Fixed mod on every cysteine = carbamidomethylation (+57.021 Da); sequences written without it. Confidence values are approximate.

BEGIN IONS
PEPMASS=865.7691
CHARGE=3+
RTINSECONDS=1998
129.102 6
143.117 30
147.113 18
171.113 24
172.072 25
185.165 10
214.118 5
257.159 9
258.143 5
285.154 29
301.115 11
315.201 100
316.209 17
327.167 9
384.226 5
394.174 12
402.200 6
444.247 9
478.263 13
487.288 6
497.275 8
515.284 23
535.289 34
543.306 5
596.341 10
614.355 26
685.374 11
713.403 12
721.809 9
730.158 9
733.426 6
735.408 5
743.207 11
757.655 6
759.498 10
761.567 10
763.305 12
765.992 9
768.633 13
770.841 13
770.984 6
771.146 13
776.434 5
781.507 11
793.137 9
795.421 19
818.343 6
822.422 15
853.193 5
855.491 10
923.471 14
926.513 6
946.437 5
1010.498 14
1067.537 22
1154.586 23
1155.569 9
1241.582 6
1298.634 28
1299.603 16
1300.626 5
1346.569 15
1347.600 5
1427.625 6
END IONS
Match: AVSSGIVVAAAAGNEGSSGSTSTVGYPAK
Reliability: 0.99
Could also be: none
Elemental formula: C109H179N31O42 | Monoisotopic mass: 2594.2824 Da | Precursor mass error: +1.2 ppm | Intensity explained: 62% | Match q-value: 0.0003 | Protein: Subtilisin E (aprE, P04189) | Location: 248-276 | Residues the ladder does not order: A1-V2, S4-G5, V8-A10, A12-E15, T23-V24, P27-A28
Assignments:
315.20  y(3)
535.29  y(5)
143.12  a(2)
285.15  internal AAAA
1298.63  y(14)
614.36  b(7)
172.07  internal GN
171.11  b(2)
515.28  b(6)
1154.59  y(12)
1067.54  y(11)
147.11  y(1)
822.42  y(8)
1010.50  y(10)
923.47  y(9)
478.26  y(4)
301.12  internal GNE
855.49  b(10)
596.34  b(7)-18
327.17  b(4)-18
497.28  b(6)-18
926.51  b(11)
129.10  y(1)-18
402.20  b(5)
1241.58  y(13)
487.29  a(6)
735.41  y(7)
258.14  b(3)
214.12  internal AAA

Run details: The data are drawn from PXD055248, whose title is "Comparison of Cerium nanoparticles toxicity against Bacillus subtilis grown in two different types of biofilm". The sample originates from Bacillus subtilis. The study compares the proteome of Bacillus subtilis grown in two biofilm modes, pellicle biofilm and swarming, and the bacterial response to cerium oxide and SiO2 nanoparticles at high and low concentrations in each mode. Shotgun proteomics was used to find differences linked to growth mode, such as sporulation, and to nanoparticle exposure, such as iron homeostasis. Recorded for this sample: strain: NCIB3610. The peptides result from digestion with trypsin. Recorded on Q Exactive.